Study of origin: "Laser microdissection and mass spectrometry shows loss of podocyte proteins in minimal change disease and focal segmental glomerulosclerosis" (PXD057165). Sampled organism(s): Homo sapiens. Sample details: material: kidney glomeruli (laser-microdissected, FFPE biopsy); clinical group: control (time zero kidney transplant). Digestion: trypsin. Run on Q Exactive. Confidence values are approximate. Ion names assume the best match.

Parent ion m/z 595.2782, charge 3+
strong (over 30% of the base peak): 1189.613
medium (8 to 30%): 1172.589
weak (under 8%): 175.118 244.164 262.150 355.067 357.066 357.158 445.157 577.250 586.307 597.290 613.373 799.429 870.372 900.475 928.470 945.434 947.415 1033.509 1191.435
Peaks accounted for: y1 at 175.118, y10(2+) at 577.250, y4 at 597.290, b7 at 799.429, y7 at 870.372
Suggested sequence: (+57.02)-LHHVSPADSGEYVC(+57.02)R - 0.15; or LH(+57.02)HVSPADSGEYVC(+57.02)R - 0.10; or LHH(+57.02)VSPADSGEYVC(+57.02)R - 0.10; or anything else - 0.65
Localization is not certain.
Measured neutral mass: 1782.813 Da